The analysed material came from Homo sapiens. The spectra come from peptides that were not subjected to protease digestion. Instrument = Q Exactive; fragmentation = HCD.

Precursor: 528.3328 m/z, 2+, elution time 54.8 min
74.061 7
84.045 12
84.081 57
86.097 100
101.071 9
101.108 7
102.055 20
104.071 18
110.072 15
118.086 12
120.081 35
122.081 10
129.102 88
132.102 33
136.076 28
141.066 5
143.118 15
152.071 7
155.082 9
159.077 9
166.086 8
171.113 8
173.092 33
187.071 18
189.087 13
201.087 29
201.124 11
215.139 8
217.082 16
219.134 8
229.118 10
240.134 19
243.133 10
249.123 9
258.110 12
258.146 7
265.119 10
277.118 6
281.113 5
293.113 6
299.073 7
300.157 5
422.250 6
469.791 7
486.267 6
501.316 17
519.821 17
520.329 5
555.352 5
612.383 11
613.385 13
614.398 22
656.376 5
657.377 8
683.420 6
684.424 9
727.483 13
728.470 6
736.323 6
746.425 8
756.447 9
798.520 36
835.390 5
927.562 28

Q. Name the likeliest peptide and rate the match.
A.
1. KEALLGRVAV (85%)
2. KEAIIRINV (15%)
Different peptides fit this precursor.

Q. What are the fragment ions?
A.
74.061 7 unassigned
84.045 12 imm E-H2O
84.081 57 imm K-NH3
86.097 100 imm L/I
101.071 9 unassigned
101.108 7 a1
102.055 20 imm E
104.071 18 unassigned
110.072 15 unassigned
118.086 12 y1
120.081 35 unassigned
122.081 10 unassigned
129.102 88 unassigned
132.102 33 unassigned
136.076 28 unassigned
141.066 5 unassigned
143.118 15 unassigned
152.071 7 unassigned
155.082 9 unassigned
159.077 9 unassigned
166.086 8 unassigned
171.113 8 y2-H2O
173.092 33 unassigned
187.071 18 unassigned
189.087 13 unassigned
201.087 29 unassigned
201.124 11 unassigned
215.139 8 unassigned
217.082 16 unassigned
219.134 8 unassigned
229.118 10 unassigned
240.134 19 b2-H2O
243.133 10 unassigned
249.123 9 unassigned
258.110 12 unassigned
258.146 7 b2
265.119 10 unassigned
277.118 6 unassigned
281.113 5 unassigned
293.113 6 unassigned
299.073 7 unassigned
300.157 5 unassigned
422.250 6 unassigned
469.791 7 b9++
486.267 6 unassigned
501.316 17 y5
519.821 17 prec-NH3++
520.329 5 unassigned
555.352 5 b5
612.383 11 unassigned
613.385 13 unassigned
614.398 22 y6
656.376 5 unassigned
657.377 8 unassigned
683.420 6 unassigned
684.424 9 unassigned
727.483 13 y7
728.470 6 unassigned
736.323 6 unassigned
746.425 8 unassigned
756.447 9 unassigned
798.520 36 y8
835.390 5 unassigned
927.562 28 y9